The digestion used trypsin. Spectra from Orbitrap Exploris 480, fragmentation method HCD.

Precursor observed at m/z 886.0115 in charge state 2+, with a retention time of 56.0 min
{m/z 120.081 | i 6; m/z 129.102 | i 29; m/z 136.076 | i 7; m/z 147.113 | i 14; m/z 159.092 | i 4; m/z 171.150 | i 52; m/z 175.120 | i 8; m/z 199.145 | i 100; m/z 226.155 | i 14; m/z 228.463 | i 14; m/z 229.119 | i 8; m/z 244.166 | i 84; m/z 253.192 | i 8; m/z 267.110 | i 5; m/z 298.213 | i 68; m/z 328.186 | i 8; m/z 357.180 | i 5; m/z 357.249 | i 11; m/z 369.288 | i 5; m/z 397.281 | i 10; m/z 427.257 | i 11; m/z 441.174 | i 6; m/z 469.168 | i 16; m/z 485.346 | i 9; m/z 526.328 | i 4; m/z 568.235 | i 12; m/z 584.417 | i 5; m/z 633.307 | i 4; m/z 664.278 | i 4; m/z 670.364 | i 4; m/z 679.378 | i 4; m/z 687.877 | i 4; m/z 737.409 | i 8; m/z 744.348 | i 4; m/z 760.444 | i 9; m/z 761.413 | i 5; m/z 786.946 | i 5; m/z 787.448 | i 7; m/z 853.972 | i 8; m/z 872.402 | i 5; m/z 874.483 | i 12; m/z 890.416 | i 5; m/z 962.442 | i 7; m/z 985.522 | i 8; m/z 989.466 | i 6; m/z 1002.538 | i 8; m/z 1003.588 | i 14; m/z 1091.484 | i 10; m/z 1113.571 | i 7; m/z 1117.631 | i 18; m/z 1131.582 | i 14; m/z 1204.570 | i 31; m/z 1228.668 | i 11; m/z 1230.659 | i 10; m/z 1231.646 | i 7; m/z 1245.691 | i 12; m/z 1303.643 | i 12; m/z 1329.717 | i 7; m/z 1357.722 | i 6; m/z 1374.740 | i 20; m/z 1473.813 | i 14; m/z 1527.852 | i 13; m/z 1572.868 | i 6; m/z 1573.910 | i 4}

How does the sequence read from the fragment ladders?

Converting the precursor at m/z 886.0115 (2+) to neutral mass gives 1770.008 Da.

y ions: C-terminus first, starting mass water plus a proton (19.018):
y1 147.113: +128.095 = K
y2 244.166: +97.053 = P
y3 357.249: +113.083 = L/I
y4 485.346: +128.097 = K
y5 584.417: +99.071 = V
y ion 1003.588: +419.171 = residues not identified by this step
y ion 1117.631: +114.043 = N
y ion 1245.691: +128.060 = Q
y ion 1374.740: +129.049 = E
y ion 1473.813: +99.073 = V
y ion 1572.868: +99.055 = V
The last y ion falls 198.15 short of MH+, which corresponds to a gap consistent with V + V

b ions in order from the N-terminus, measured from a proton (1.007):
b2 199.145: +198.138 = a gap consistent with V + V
b3 298.213: +99.068 = V
b4 397.281: +99.068 = V
b5 526.328: +129.047 = E
b ion 1527.852: +1001.524 = residues not identified by this step
The gap from the last b ion to the whole peptide (MH+, less water) is 225.15, which corresponds to a gap consistent with K + P

That gives [198.138]VVEQN[419.171]VKLPK; these steps do not settle the rest. L is written for L/I.

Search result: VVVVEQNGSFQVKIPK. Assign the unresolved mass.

The gap of 198.138 is VV, calculated 198.137.
The gap of 419.171 is GSFQ, calculated 419.180.
The peptide's calculated mass is 1770.004 Da.

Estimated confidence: secure
Peak labels: 147.11 -> y1; 244.17 -> y2; 357.25 -> y3; 485.35 -> y4; 584.42 -> y5; 1003.59 -> y9; 1117.63 -> y10; 1245.69 -> y11; 1374.74 -> y12; 687.88 -> y12^2+; 1473.81 -> y13; 737.41 -> y13^2+; 1572.87 -> y14; 786.95 -> y14^2+; 199.15 -> b2; 298.21 -> b3; 397.28 -> b4; 526.33 -> b5; 1527.85 -> b14; 129.10 -> y1-H2O; 226.16 -> y2-H2O; 1228.67 -> y11-NH3; 1357.72 -> y12-NH3; 171.15 -> a2; 369.29 -> a4; 229.12 -> internal-VE; 328.19 -> internal-VVE; 357.18 -> internal-VEQ; 427.26 -> internal-VVVE; 120.08 -> Imm-F; 787.45 -> y14^2+ isotope